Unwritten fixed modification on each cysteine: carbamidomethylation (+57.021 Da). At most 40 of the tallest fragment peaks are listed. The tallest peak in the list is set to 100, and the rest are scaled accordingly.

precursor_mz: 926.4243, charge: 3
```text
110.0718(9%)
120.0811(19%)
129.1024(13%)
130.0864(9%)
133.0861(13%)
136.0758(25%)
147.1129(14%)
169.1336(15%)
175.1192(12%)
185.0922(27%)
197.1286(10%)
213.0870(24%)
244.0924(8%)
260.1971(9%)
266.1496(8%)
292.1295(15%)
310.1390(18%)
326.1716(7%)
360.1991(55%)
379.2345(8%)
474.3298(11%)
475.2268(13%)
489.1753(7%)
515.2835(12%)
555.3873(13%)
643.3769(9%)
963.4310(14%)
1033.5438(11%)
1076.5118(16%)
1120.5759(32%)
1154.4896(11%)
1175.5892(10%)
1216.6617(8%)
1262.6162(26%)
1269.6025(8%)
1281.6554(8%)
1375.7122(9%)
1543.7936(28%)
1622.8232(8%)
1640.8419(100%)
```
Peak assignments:
147.1129 → y1 +K
260.1971 → y2 +L
474.3298 → y4 +TL
1033.5438 → y9
1120.5759 → y10 +S
489.1753 → b4
1154.4896 → b11
129.1024 → y1-H2O
130.0864 → y1-NH3
110.0718 → immonium H
Top candidate: MDQNIASHAADAM(+15.99)DGLSDSDLETLLK (prob. 0.90)
Modified residues: oxidation on M13; Molecular formula: C113H185N31O46S2; Precursor mass error: -0.7 ppm; Share of listed intensity explained: 19%; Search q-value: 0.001; Protein: SFRICE_003679 (SFRICE_003679, A0A2H1V394); Taxon: Spodoptera frugiperda

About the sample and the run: The study's record names Spodoptera frugiperda and Trichoplusia ni. Conditions of this sample: strain: Sf21; material: cells; extract: tryptic peptides, high pH reversed-phase prefractionated; method: MaxQuant Andromeda peak list, HCD FTMS. The digesting enzyme was trypsin. These are deconvoluted peaks, so an ion of higher charge, the precursor included, can appear at its 1+ m/z.